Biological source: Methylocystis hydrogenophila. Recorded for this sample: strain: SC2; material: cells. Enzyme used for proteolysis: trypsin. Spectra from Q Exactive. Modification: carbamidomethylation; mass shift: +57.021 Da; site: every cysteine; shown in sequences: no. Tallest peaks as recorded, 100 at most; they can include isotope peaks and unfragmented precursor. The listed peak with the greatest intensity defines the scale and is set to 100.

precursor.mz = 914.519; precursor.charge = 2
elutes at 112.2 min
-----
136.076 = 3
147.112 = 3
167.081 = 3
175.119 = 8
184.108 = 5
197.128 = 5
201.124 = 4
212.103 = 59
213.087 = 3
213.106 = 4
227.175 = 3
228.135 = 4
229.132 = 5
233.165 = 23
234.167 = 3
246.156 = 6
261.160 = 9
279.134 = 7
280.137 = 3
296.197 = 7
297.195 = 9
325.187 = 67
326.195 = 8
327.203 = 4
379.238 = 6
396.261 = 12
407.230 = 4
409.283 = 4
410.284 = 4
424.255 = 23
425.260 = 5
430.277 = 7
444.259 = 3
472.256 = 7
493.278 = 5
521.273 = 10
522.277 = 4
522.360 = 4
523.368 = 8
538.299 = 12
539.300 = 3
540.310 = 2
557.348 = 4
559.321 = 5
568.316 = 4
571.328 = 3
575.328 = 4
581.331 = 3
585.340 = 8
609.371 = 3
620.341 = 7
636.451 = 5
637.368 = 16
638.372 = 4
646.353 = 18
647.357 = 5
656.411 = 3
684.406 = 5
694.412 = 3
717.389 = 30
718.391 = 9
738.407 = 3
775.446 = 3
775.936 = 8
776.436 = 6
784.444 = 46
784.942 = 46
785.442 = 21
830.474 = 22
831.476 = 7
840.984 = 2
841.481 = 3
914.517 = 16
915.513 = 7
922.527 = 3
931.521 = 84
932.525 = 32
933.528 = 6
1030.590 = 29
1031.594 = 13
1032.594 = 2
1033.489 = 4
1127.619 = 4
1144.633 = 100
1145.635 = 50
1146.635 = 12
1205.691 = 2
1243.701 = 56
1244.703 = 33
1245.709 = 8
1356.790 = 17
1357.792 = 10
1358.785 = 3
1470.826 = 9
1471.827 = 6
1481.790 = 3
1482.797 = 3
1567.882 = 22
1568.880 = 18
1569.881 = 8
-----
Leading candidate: FLPNLVNVTLASEALAR (0.99)
PTMs: none; Monoisotopic mass: 1827.0254 Da; Order not fixed by the main ion series: A14-L15
Labelled peaks:
  175.119 y1
  246.156 y2
  430.277 y4
  559.321 y5
  646.353 y6
  717.389 y7
  830.474 y8
  931.521 y9
  1030.590 y10
  1144.633 y11
  1243.701 y12
  1356.790 y13
  1470.826 y14
  1567.882 y15
  784.444 y15^2+
  840.984 y16^2+
  261.160 b2
  472.256 b4
  585.340 b5
  684.406 b6
  229.132 y2-NH3
  407.230 y8-NH3^2+
  775.446 y15-H2O^2+
  775.936 y15-NH3^2+
  568.316 b5-NH3
  233.165 a2
  444.259 a4
  557.348 a5
  656.411 a6
  914.517 precursor^2+
  184.108 internal PN-CO
  201.124 internal VT
  212.103 internal PN
  228.135 internal NL
  325.187 internal LPN
  327.203 internal NLV
  424.255 internal PNLV
  538.299 internal PNLVN
  637.368 internal PNLVNV
  213.106 internal PN isotope
  234.167 a2 isotope
  425.260 internal PNLV isotope
  539.300 internal PNLVN isotope
  638.372 internal PNLVNV isotope
  647.357 y6 isotope
  718.391 y7 isotope
  776.436 y15-NH3^2+ isotope
  784.942 y15^2+ isotope
  785.442 y15^2+ 2nd isotope
  831.476 y8 isotope
  841.481 y16^2+ isotope
  932.525 y9 isotope
  933.528 y9 2nd isotope
  1031.594 y10 isotope
  1032.594 y10 2nd isotope
  1145.635 y11 isotope
  1146.635 y11 2nd isotope
  1244.703 y12 isotope
  1245.709 y12 2nd isotope
  1357.792 y13 isotope
  1358.785 y13 2nd isotope
  1471.827 y14 isotope
  1568.880 y15 isotope
  1569.881 y15 2nd isotope